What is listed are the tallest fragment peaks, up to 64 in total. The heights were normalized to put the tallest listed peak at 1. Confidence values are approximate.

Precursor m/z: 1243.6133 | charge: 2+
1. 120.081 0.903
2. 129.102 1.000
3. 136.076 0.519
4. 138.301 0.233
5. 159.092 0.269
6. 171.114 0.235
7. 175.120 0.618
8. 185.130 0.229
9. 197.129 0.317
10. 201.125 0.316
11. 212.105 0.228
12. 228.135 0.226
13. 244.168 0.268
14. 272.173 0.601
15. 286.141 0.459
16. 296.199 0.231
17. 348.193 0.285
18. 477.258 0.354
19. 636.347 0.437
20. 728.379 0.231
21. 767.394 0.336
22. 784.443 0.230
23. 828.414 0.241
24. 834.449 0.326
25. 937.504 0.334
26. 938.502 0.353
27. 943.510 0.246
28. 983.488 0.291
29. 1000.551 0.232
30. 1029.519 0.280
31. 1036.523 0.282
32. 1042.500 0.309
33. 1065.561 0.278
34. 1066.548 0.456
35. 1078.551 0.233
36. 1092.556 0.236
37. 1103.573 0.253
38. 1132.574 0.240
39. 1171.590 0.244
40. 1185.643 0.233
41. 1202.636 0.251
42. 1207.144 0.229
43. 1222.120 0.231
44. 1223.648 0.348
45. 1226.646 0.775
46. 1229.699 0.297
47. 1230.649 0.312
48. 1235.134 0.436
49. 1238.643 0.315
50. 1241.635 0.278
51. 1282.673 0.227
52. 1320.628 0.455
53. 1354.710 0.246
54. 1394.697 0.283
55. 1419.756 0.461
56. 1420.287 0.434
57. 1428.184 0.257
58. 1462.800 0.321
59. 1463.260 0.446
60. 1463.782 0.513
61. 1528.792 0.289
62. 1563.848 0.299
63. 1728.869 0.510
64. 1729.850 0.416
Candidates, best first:
* GDLVSGMVGEFDTLQGIMGGIYAR, 0.90
Molecular formula: C108H172N28O35S2
Precursor mass error: +5.6 ppm
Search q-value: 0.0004
Peak labels: 120.08 Imm-F, 136.08 Imm-Y, 175.12 y1, 228.14 int(GGI), 286.14 b3, 348.19 int(IYA), 636.35 y6, 767.39 y7, 937.50 y9, 938.50 y9 isotope, 1042.50 y20-H2O++, 1065.56 y10, 1092.56 y21-NH3++, 1394.70 y13

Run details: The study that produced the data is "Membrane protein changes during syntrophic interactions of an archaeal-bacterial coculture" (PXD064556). The study's record names Nitratidesulfovibrio vulgaris str. Hildenborough and Methanococcus maripaludis S2. Recorded for this sample: material: whole cells; medium: CCMA medium, anaerobic, 37 °C; time: stationary phase. For digestion, trypsin was used. Acquisition: HCD on Orbitrap Exploris 480.